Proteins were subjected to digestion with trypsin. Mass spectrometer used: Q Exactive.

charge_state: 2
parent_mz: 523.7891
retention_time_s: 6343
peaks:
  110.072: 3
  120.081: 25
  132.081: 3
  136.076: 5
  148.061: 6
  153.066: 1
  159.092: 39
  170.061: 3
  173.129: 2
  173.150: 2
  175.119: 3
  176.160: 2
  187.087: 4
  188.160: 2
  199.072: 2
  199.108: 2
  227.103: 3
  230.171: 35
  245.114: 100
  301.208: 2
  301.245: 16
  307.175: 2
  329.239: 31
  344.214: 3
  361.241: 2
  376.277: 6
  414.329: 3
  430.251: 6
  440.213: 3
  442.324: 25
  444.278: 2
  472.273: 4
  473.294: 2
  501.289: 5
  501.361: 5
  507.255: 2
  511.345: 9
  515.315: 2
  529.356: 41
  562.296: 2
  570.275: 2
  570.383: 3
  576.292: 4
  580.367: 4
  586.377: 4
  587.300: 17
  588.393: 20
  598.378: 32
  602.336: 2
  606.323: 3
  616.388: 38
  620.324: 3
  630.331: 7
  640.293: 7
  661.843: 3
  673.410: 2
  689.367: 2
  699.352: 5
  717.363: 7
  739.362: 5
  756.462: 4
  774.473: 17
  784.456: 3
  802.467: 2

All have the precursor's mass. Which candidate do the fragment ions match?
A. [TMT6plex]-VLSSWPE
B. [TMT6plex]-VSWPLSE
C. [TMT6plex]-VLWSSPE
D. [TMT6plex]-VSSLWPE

A, namely [TMT6plex]-VLSSWPE. Count the b and y ions that match: 7 for A, 2 for B, 5 for C and 5 for D.

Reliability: 98%
Ions assigned:
y1: 148.061
y2: 245.114
b1: 329.239
b2: 442.324
b3: 529.356
b4: 616.388
b5: 802.467
y2-H2O: 227.103
b3-H2O: 511.345
b4-H2O: 598.378
b5-H2O: 784.456
a1: 301.245
a2: 414.329
a3: 501.361
a4: 588.393
a5: 774.473
Imm-W: 159.092
whole tag: 230.171